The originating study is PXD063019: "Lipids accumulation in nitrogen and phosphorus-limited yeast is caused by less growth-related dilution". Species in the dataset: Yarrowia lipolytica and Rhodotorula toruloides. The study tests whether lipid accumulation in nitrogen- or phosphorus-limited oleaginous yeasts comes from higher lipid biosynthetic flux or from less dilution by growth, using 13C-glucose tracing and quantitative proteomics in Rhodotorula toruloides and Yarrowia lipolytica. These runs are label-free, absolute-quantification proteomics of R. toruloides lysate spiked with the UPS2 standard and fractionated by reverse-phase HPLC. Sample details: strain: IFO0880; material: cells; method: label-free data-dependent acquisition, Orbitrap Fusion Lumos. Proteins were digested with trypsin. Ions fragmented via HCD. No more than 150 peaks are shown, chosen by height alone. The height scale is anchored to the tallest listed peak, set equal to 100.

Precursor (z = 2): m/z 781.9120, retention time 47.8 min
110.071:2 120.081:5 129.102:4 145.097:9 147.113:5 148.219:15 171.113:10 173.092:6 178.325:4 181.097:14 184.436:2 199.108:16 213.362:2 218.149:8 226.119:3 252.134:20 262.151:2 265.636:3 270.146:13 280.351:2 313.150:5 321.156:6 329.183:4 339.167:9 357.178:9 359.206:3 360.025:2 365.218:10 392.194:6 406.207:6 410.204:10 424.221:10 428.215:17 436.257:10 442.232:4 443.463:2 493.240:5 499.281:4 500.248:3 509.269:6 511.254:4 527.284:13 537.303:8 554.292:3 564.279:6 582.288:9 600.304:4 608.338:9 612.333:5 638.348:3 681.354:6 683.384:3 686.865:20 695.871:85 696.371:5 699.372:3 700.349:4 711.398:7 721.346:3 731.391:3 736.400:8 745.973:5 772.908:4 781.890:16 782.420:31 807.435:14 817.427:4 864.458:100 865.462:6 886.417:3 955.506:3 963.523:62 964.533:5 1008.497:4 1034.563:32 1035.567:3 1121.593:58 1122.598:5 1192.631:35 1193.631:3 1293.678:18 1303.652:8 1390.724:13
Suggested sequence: TAPTASAVGAQATAFAK (prob. 0.99)
PTMs: none
Calculated mass: 1561.8100 Da
Matched intensity: 78%
Cleavages seen: 16 of 16
Observed mass: 1561.809 Da
Explained peaks:
imm(F): 120.081
y1-18: 129.102
a2: 145.097
y1: 147.113
int AV: 171.113
b2: 173.092
int PT-18: 181.097
int PT: 199.108
y2: 218.149
b3-18: 252.134
b3: 270.146
int ASAV: 329.183
int PTAS: 357.178
y3: 365.218
b5-18: 424.221
int PTASA: 428.215
y4: 436.257
b5: 442.232
y11-17^2: 509.269
b6-18: 511.254
int PTASAV: 527.284
y5: 537.303
b7-18: 582.288
b7: 600.304
y6: 608.338
b8-18: 681.354
y15-18^2: 686.865
y15^2: 695.871
y15^2 iso1: 696.371
b8: 699.372
y16^2: 731.391
y7: 736.400
precursor-18^2: 772.908
y8: 807.435
y9: 864.458
y9 iso1: 865.462
y10: 963.523
y10 iso1: 964.533
y11: 1034.563
y11 iso1: 1035.567
y12: 1121.593
y12 iso1: 1122.598
y13: 1192.631
y13 iso1: 1193.631
y14: 1293.678
y15: 1390.724